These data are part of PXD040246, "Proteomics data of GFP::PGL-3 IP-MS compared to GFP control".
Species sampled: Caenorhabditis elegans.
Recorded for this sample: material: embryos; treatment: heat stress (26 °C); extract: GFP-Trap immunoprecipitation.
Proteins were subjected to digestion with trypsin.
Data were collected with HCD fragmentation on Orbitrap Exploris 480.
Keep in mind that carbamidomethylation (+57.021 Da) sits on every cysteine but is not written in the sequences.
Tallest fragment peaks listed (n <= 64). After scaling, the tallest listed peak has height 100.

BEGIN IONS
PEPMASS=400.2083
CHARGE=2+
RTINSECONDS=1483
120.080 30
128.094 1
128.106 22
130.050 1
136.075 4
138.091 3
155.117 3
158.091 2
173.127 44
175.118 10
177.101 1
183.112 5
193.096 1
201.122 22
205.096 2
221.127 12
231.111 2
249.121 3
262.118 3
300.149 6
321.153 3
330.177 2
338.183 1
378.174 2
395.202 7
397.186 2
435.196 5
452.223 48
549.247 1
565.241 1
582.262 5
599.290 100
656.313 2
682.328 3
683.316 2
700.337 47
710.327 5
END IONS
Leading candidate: VTFGGYR (99%)
PTMs: none; Elemental formula: C37H54N10O10; Protein match: Tyramine beta-hydroxylase (tbh-1, Q9XTQ6); Protein positions: 522-528; Protein's organism: Caenorhabditis elegans
Peak identities: 175.118 y1, 338.183 y2, 395.202 y3, 452.223 y4, 599.290 y5, 300.149 y5++, 700.337 y6, 201.122 b2, 158.091 y1-NH3, 321.153 y2-NH3, 378.174 y3-NH3, 435.196 y4-NH3, 582.262 y5-NH3, 682.328 y6-H2O, 683.316 y6-NH3, 183.112 b2-H2O, 330.177 b3-H2O, 173.127 a2, 177.101 FG-CO internal, 205.096 FG internal, 221.127 TF-CO internal, 231.111 TF-H2O internal, 249.121 TF internal, 262.118 FGG internal, 120.080 imm F, 136.075 imm Y